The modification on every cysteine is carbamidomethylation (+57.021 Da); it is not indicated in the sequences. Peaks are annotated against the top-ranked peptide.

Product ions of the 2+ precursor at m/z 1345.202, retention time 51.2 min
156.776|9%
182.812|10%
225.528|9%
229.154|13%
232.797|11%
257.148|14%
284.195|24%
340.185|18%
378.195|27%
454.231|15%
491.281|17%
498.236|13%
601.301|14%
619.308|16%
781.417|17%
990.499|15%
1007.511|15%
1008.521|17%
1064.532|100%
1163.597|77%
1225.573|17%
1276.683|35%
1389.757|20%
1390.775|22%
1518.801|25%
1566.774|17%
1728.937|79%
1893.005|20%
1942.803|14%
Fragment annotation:
m/z 1064.532: y10
m/z 1728.937: y16
m/z 1163.597: y11
m/z 1276.683: y12
m/z 1518.801: y14
m/z 284.195: b3
m/z 1389.757: y13
m/z 340.185: internal PIE
m/z 781.417: y7
m/z 1008.521: y9 isotope
m/z 1007.511: y9
Sequence: GLIAQEADYPIELIVGPEFLTGSTR
Match confidence: 90%
Elemental formula: C122H193N29O39; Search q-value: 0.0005; Organism: Flavobacterium johnsoniae; Peptide ends: one end was not made by the enzyme; Order taken from the database: G1-I3, A4-Y9, P10-I11, P17-E18, F19-R25

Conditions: This one is from Flavobacterium johnsoniae UW101. The sample: strain: UW101; material: soluble fraction; extract: SDS-PAGE gel bands, trypsin digest. Protein digestion was performed with trypsin. Instrument = Orbitrap Fusion Lumos.